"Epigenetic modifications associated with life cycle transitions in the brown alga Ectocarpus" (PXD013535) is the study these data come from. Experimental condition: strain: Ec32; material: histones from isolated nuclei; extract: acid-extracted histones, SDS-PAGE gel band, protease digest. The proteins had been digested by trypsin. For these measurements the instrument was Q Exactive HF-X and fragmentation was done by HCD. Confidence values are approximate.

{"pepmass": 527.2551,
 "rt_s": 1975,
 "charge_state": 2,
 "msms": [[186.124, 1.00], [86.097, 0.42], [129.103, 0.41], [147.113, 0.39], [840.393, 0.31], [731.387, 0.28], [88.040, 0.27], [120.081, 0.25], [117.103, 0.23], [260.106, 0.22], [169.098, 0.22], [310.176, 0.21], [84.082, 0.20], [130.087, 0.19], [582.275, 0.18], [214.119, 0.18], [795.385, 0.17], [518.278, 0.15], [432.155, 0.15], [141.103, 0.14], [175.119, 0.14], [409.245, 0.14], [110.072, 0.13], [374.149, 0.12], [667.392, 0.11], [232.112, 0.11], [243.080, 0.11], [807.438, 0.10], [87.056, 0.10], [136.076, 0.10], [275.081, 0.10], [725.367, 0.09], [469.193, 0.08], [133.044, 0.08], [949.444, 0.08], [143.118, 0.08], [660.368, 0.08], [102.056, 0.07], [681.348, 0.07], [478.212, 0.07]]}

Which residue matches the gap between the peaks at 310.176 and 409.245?
The peaks are 99.069 apart, matching valine (V) with residue mass 99.068.

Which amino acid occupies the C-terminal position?
K = lysine.

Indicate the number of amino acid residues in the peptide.
It contains 9 residues.

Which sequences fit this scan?
1. NVDC[+57.0215]GVVYK, 0.99

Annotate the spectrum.
84.082 (imm. K-NH3), 87.056 (a(1)), 88.040 (imm. D), 129.103 (y(1)-H2O), 130.087 (y(1)-NH3), 133.044 (imm. C(cam)), 136.076 (imm. Y), 147.113 (y(1)), 186.124 (a(2)), 214.119 (b(2)), 310.176 (y(2)), 409.245 (y(3)), 432.155 (internal VDC[+57.0215]G), 725.367 (y(6)), 840.393 (y(7))

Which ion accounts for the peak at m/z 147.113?
That's y(1) at m/z 147.113, in other words the last residue (K), charge 1+.

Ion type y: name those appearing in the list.
y1, y2, y3, y6 and y7.

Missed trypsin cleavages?
The peptide contains none.

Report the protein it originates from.
Adhesin domain-containing protein (Esi_0024_0144, D8LJ91), residues 85 to 93.